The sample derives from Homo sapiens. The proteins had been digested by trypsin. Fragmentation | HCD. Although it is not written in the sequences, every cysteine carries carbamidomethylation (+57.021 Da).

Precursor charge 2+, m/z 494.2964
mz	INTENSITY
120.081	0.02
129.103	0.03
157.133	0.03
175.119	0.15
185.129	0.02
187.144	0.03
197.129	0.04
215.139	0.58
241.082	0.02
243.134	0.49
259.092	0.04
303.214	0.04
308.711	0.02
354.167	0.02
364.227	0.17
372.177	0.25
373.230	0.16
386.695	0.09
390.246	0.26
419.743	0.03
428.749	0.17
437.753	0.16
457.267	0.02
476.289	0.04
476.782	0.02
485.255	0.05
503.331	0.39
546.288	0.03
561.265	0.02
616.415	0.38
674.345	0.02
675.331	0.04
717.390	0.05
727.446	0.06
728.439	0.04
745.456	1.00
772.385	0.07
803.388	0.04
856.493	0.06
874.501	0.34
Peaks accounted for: y1 = 175.12; y2 = 303.21; y3 = 390.25; y4 = 503.33; y5 = 616.42; y5²⁺ = 308.71; y6 = 745.46; y6²⁺ = 373.23; y7 = 874.50; y7²⁺ = 437.75; b2 = 243.13; b3 = 372.18; y6-H2O = 727.45; y6-H2O²⁺ = 364.23; y7-H2O = 856.49; y7-H2O²⁺ = 428.75; b3-H2O = 354.17; a2 = 215.14; int. EE-H2O = 241.08; int. EE = 259.09
Candidate: LEELLSKR
Probability: 99%
Modifications: none
Chemical formula: C43H78N12O14
Backbone bonds with an ion: 7 of 7
Source protein: Intraflagellar transport protein 56 (IFT56, A0AVF1)
Position in protein: 30-37
Precursor neutral mass: 986.578 Da
Order not shown by the fragments: none